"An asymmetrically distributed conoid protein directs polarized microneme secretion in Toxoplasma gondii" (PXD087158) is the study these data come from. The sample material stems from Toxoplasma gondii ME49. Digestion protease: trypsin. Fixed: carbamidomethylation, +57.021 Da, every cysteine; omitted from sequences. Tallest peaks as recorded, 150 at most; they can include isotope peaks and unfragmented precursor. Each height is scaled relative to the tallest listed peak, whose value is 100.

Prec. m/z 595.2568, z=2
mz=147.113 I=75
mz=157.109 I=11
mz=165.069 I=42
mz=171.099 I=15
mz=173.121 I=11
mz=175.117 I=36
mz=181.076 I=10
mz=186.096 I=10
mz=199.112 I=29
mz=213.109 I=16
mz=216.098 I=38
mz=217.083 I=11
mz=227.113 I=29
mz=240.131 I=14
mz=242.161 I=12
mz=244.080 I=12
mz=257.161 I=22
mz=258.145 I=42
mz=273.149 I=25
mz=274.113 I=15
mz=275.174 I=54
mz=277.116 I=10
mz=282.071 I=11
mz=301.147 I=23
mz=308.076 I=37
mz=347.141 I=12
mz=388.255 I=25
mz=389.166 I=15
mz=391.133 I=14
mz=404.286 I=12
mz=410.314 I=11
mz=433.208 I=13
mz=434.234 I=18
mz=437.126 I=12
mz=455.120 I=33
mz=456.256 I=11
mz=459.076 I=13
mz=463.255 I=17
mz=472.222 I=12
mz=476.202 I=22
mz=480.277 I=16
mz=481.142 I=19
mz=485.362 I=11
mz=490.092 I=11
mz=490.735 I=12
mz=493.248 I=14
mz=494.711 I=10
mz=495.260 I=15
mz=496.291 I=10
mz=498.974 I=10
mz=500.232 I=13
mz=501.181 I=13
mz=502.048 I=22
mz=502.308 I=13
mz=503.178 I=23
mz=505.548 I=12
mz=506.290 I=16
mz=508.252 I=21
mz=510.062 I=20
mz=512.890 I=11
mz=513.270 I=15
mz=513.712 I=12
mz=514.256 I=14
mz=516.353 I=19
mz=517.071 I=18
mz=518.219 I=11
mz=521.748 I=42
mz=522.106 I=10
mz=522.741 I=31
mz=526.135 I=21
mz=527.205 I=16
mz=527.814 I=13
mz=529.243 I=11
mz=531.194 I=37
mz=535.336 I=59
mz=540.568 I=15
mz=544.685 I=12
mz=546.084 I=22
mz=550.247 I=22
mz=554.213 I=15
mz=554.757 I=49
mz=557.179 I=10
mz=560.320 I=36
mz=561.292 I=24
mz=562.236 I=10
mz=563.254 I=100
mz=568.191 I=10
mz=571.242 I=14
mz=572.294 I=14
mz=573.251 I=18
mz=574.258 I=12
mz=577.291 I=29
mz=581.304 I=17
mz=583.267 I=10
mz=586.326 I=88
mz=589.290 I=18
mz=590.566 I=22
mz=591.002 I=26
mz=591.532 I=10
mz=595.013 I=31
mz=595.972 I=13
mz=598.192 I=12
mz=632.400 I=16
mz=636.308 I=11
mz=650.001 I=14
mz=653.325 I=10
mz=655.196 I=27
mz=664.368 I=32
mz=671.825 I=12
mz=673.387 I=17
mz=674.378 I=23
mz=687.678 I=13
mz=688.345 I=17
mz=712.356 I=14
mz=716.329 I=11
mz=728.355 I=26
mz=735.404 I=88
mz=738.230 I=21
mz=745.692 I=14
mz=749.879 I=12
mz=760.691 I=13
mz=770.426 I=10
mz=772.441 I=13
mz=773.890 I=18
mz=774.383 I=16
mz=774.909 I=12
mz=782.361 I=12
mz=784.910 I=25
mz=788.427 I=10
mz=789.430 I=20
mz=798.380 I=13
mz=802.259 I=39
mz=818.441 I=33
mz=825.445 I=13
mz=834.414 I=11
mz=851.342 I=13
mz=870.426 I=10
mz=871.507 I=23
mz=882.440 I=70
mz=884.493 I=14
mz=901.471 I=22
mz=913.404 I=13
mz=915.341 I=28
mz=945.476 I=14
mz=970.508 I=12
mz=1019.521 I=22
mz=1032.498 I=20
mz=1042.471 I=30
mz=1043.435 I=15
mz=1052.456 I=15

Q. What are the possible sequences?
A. M(ox)CM(ox)AEFLQK
Estimated confidence: 99%
Close rivals: nothing close

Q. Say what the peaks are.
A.
| m/z | ion |
|---|---|
| 147.11 | y1 |
| 257.16 | y2-H2O |
| 258.15 | y2-NH3 |
| 275.17 | y2 |
| 308.08 | b2 |
| 388.26 | y3 |
| 433.21 | y7-NH3²⁺ |
| 655.20 | b5 |
| 664.37 | y5 |
| 735.40 | y6 |
| 802.26 | b6 |
| 818.44 | y7-CH4SO |
| 851.34 | b7-CH4SO |
| 882.44 | y7 |
| 915.34 | b7 |
| 1042.47 | y8 |

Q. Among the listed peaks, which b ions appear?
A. b2, b5, b6 and b7.